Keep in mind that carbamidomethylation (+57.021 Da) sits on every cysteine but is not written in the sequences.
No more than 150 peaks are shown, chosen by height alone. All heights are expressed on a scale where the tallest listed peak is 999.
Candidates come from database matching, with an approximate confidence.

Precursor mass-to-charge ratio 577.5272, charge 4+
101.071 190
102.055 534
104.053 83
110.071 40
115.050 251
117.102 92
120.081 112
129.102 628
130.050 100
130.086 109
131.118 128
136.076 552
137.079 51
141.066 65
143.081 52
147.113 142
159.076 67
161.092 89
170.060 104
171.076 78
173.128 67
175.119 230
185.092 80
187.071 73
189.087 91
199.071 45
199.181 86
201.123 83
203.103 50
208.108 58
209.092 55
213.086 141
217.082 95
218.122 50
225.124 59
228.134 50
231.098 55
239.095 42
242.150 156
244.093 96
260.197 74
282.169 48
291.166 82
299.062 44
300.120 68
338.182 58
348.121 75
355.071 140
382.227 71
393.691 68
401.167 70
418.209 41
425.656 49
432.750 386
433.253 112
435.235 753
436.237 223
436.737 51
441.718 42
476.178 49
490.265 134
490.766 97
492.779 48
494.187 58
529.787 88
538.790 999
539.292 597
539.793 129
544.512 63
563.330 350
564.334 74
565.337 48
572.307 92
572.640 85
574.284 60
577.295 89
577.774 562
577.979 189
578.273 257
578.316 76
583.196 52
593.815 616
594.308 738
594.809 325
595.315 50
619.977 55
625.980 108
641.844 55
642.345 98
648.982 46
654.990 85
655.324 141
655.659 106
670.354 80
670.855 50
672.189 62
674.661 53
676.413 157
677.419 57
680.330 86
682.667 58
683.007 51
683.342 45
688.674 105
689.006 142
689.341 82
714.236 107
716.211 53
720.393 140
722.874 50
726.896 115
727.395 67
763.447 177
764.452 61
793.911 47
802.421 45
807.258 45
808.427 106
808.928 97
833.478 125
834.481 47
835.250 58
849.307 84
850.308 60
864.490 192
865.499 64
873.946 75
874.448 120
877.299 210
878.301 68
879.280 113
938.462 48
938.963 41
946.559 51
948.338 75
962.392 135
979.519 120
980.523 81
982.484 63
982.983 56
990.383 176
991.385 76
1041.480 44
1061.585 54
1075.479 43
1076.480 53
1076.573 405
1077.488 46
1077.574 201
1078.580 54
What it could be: {"GGETSEMYLIQPDTSIKPYR, carrying a sodium ion in place of a proton (+21.982 Da) at an undetermined site": "90%"}
Source protein: Fibrinogen beta chain (Fgb, Q8K0E8)
Position in protein: 238-257
Neutral mass: 2306.080 Da
Explained peaks: imm Q at 101.071 | imm E at 102.055 | imm M at 104.053 | b2 at 115.050 | imm Y at 136.076 | imm Y iso1 at 137.079 | int(GE-CO) at 159.076 | int(TS-CO) at 161.092 | int(TS-H2O) at 171.076 | int(SI-CO) at 173.128 | y1 at 175.119 | int(PD-CO) at 185.092 | int(GE) at 187.071 | int(TS) at 189.087 | int(DT-H2O) at 199.071 | int(SI) at 201.123 | int(ET-CO) at 203.103 | int(PD) at 213.086 | int(DT) at 217.082 | y3(2+) at 218.122 | int(ET) at 231.098 | int(IQ) at 242.150 | b3 at 244.093 | y4(2+) at 282.169 | y2 at 338.182 | y6(2+) at 382.227 | int(PDTS) at 401.167 | y3-NH3 at 418.209 | y7(2+) at 432.750 | y7(2+) iso1 at 433.253 | y3 at 435.235 | y3 iso1 at 436.237 | y8(2+) at 490.265 | y8(2+) iso1 at 490.766 | y9-H2O(2+) at 529.787 | y9(2+) at 538.790 | y9(2+) iso1 at 539.292 | y9(2+) iso2 at 539.793 | y4 at 563.330 | y4 iso1 at 564.334 | y4 iso2 at 565.337 | b6 at 583.196 | y10-H2O(2+) at 593.815 | y10-NH3(2+) at 594.308 | y10-NH3(2+) iso1 at 594.809 | y10-NH3(2+) iso2 at 595.315 | y15(3+) at 625.980 | int(PDTSIK) at 642.345 | y16(3+) at 654.990 | y16(3+) iso1 at 655.324 | y16(3+) iso2 at 655.659 | y5 at 676.413 | y5 iso1 at 677.419 | y17(3+) at 688.674 | y17(3+) iso1 at 689.006 | y17(3+) iso2 at 689.341 | b7 at 714.236 | y6 at 763.447 | y6 iso1 at 764.452 | a8 at 849.307 | a8 iso1 at 850.308 | y7 at 864.490 | y7 iso1 at 865.499 | b8 at 877.299 | b8 iso1 at 878.301 | y15(2+) at 938.462 | y15(2+) iso1 at 938.963 | a9 at 962.392 | y8 at 979.519 | y8 iso1 at 980.523 | b9 at 990.383 | b9 iso1 at 991.385 | y9 at 1076.573 | y9 iso1 at 1077.574 | y9 iso2 at 1078.580

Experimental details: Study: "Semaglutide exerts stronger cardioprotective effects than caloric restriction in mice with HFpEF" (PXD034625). This one is from Mus musculus. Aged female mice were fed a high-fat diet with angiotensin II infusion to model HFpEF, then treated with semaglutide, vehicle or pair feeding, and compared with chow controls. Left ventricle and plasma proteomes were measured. Proteins from plasma digested with trypsin, peptides fractionated offline (Dionex Ultimate 3000), separated by Easy-nLC 1200 and measured on Orbitrap Exploris 480 or Q Exactive HF; DDA library runs, DIA for samples. Recorded for this sample: material: blood plasma. Protease: trypsin. Fragmentation used: HCD.